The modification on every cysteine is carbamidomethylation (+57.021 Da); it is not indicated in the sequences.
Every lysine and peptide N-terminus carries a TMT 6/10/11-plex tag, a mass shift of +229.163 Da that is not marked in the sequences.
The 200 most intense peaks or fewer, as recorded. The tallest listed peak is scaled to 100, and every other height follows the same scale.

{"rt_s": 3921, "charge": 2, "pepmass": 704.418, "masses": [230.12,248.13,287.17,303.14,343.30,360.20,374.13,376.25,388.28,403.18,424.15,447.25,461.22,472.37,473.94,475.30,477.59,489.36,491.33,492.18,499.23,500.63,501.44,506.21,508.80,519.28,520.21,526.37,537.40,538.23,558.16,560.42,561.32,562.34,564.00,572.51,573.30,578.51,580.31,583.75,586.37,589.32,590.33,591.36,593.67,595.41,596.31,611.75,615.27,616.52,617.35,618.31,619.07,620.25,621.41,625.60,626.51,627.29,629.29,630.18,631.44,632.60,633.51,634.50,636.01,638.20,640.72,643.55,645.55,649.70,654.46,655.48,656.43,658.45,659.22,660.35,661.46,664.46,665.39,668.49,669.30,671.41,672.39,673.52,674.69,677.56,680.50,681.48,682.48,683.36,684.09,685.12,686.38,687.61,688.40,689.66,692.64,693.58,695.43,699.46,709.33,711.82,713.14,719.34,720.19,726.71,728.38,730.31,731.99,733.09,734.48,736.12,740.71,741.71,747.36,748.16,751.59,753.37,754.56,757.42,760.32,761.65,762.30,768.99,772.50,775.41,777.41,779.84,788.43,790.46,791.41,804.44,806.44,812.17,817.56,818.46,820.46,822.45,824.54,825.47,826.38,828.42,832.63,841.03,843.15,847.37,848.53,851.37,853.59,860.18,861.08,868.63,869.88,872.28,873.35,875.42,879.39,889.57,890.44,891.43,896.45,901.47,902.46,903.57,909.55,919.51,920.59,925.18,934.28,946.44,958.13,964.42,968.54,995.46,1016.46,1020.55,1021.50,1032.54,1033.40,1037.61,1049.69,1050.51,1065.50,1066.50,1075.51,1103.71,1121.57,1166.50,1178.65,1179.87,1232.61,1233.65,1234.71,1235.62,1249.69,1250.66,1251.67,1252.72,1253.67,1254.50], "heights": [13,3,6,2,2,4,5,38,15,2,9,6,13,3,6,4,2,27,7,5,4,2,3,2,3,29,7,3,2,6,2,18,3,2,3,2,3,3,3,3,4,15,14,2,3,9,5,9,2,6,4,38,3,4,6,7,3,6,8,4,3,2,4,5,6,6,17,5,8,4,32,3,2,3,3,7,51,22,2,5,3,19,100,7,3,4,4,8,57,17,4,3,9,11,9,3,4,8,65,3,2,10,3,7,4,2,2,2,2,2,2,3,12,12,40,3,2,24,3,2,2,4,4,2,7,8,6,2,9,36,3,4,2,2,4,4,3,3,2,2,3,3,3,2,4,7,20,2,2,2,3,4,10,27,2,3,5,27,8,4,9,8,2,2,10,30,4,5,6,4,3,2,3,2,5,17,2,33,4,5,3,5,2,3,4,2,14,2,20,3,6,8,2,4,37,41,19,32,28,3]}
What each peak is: 287.17: b1, 360.20: a2, 376.25: y1, 388.28: b2, 489.36: y2, 491.33: a3, 519.28: b3, 520.21: b3 isotope, 560.42: y3, 618.31: b4, 661.46: y4, 695.43: prec-H2O++, 747.36: b5, 748.16: b5 isotope, 772.50: y5-H2O, 790.46: y5, 791.41: y5 isotope, 848.53: b6, 889.57: y6, 890.44: y6 isotope, 901.47: b7-H2O, 902.46: b7-H2O isotope, 919.51: b7, 920.59: b7 isotope, 1020.55: y7, 1021.50: y7 isotope, 1032.54: b8, 1033.40: b8 isotope, 1121.57: y8
ID: GTMVETALK
Posterior probability: 0.99
Modified residues: only the fixed ones
Elemental formula: C56[13C]8H112N12[15N]2O18S
Share of listed intensity explained: 32%
Protein match: Zinc finger protein 318 (ZNF318, Q5VUA4)
Position in protein: 436-444
Species: Homo sapiens
Neutral mass: 1406.821 Da
Stretches of unproven order: none

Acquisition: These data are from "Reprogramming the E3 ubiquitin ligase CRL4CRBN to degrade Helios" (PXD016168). The biological source of the sample is Homo sapiens. Sample details: run type: fraction series; strain: Jurkat; material: cells; health: T-cell acute lymphoblastic leukemia cell line; time: 4 hours; tmt channels: vehicle (DMSO) x3, ALV1 1 µM, ALV2 1 µM; fraction: 3. The digesting enzyme was trypsin. Spectra were acquired by CID fragmentation; the instrument was Orbitrap Fusion Lumos. Expect fragment mass errors of up to 0.5 m/z.